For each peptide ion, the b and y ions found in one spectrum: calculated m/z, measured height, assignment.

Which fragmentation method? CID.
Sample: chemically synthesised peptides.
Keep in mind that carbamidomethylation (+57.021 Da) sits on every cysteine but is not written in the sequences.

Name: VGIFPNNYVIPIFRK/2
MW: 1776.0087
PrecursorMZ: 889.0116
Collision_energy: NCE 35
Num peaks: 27
270.181 2 b3
417.250 3 b4
450.282 4 y3
514.302 4 b5
563.366 1 y4
628.345 3 b6
632.364 2 y10^2
660.419 100 y5
680.890 56 y11^2
742.388 2 b7
754.425 38 y12^2
773.503 27 y6
810.967 6 y13^2
815.959 6 b14^2
839.477 10 y14^2
872.572 22 y7
905.452 3 b8
1004.520 7 b9
1035.635 13 y8
1117.604 21 b10
1149.678 7 y9
1214.657 2 b11
1263.721 5 y10
1327.741 2 b12
1360.774 56 y11
1474.809 4 b13
1507.842 2 y12

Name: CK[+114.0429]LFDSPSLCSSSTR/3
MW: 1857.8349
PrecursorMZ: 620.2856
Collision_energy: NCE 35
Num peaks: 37
269.135 1 y5^2
276.167 4 y2
332.168 3 b4^2
349.150 18 y6^2
363.199 16 y3
389.681 2 b5^2
403.176 9 b2
405.692 21 y7^2
433.197 7 b6^2
449.208 2 y8^2
450.231 35 y4
481.724 12 b7^2
497.735 99 y9^2
516.260 28 b3
525.240 23 b8^2
537.263 63 y5
541.251 20 y10^2
581.782 81 b9^2
598.764 26 y11^2
661.797 42 b10^2
663.328 16 b4
672.298 10 y12^2
697.293 100 y6
705.313 22 b11^2
728.840 24 y13^2
748.829 7 b12^2
778.355 22 b5
792.345 5 b13^2
810.377 17 y7
842.869 7 b14^2
849.909 6 y14^2
865.387 45 b6
897.409 13 y8
962.440 3 b7
994.462 6 y9
1049.472 9 b8
1162.556 6 b9

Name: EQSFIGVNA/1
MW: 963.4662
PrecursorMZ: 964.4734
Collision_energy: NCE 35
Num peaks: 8
473.272 19 y5
492.209 2 b4
605.293 25 b5
620.340 12 y6
662.314 10 b6
707.372 13 y7
761.383 100 b7
875.426 31 b8

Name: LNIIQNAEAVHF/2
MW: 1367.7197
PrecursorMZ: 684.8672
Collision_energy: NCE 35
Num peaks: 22
228.134 46 b2
303.145 32 y2
341.218 58 b3
402.214 7 y3
454.302 26 b4
458.220 3 y8^2
473.251 33 y4
514.762 2 y9^2
571.304 16 y10^2
582.361 15 b5
602.293 58 y5
628.325 4 y11^2
673.330 20 y6
696.404 6 b6
767.441 10 b7
787.373 62 y7
896.484 13 b8
915.432 100 y8
967.521 5 b9
1028.516 81 y9
1066.589 23 b10
1141.600 26 y10

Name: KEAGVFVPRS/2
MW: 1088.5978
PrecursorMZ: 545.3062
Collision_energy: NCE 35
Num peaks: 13
258.145 11 b2
329.182 8 b3
386.203 3 b4
414.734 2 b8^2
458.272 2 y4
481.259 8 y9^2
485.272 19 b5
492.785 2 b9^2
605.341 64 y5
704.409 14 y6
761.430 45 y7
832.468 100 y8
961.510 70 y9

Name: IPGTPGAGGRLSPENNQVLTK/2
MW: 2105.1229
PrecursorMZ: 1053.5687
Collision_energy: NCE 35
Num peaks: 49
361.245 11 y3
369.213 3 b4
460.313 6 y4
466.266 1 b5
523.287 1 b6
581.322 1 b13^2
588.372 4 y5
594.325 4 b7
645.844 2 b14^2
699.889 1 y12^2
702.414 6 y6
708.367 3 b9
728.399 5 y13^2
756.910 3 y14^2
759.887 8 b16^2
792.429 5 y15^2
816.457 31 y7
820.939 5 y16^2
823.916 19 b17^2
864.469 41 b10
869.466 43 y17^2
873.450 23 b18^2
919.990 18 y18^2
929.992 24 b19^2
945.500 5 y8
948.500 100 y19^2
977.553 11 b11
980.516 24 b20^2
997.027 88 y20^2
1042.553 18 y9
1064.585 17 b12
1129.585 9 y10
1161.637 1 b13
1242.669 6 y11
1290.680 18 b14
1398.770 2 y12
1404.723 8 b15
1455.791 2 y13
1512.813 8 y14
1518.766 6 b16
1583.850 2 y15
1640.871 3 y16
1646.824 10 b17
1737.924 15 y17
1745.893 14 b18
1838.972 2 y18
1858.977 5 b19
1895.993 4 y19
1960.025 1 b20

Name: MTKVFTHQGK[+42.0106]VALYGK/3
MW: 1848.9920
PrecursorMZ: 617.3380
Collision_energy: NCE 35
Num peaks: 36
204.134 7 y2
233.095 5 b2
276.163 2 y5^2
304.167 1 b5^2
361.190 9 b3
367.198 14 y3
410.750 5 y7^2
423.221 5 b7^2
439.261 1 y8^2
460.259 18 b4
480.282 10 y4
487.250 24 b8^2
503.290 20 y9^2
515.761 4 b9^2
551.319 24 y5
571.819 13 y10^2
600.813 15 b10^2
607.327 9 b5
622.343 7 y11^2
650.387 27 y6
685.866 9 b12^2
695.878 38 y12^2
708.375 5 b6
742.408 24 b13^2
745.412 100 y13^2
809.459 74 y14^2
820.493 7 y7
823.940 23 b14^2
845.434 17 b7
852.451 20 b15^2
859.983 51 y15^2
877.514 33 y8
973.492 2 b8
1005.573 14 y9
1030.514 2 b9
1142.632 1 y10

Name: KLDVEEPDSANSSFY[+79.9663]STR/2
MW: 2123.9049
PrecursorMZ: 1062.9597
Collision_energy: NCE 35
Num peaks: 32
357.213 5 b3
363.199 3 y3
456.282 3 b4
585.324 10 b5
606.228 5 y4
706.280 3 y12^2
714.367 33 b6
753.297 6 y5
811.420 2 b7
835.323 1 y14^2
840.329 10 y6
884.857 1 y15^2
926.447 41 b8
927.361 19 y7
942.370 2 y16^2
998.912 6 y17^2
1013.479 50 b9
1041.404 14 y8
1084.516 5 b10
1112.441 9 y9
1198.559 10 b11
1199.473 58 y10
1285.591 5 b12
1314.500 7 y11
1372.623 3 b13
1411.553 100 y12
1519.691 4 b14
1540.595 4 y13
1669.638 4 y14
1762.721 3 b15
1768.706 12 y15
1883.733 4 y16

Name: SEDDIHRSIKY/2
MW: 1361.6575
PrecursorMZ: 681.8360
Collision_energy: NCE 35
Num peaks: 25
217.082 4 b2
310.176 11 y2
332.109 2 b3
402.230 1 y6^2
423.260 1 y3
427.194 4 b7^2
447.136 6 b4
458.772 5 y7^2
470.710 12 b8^2
510.292 7 y4
516.285 18 y8^2
527.252 18 b9^2
560.220 3 b5
573.799 25 y9^2
591.299 100 b10^2
638.320 7 y10^2
666.393 15 y5
697.279 4 b6
803.452 14 y6
853.380 6 b7
916.536 9 y7
940.412 5 b8
1031.563 2 y8
1053.496 40 b9
1146.590 3 y9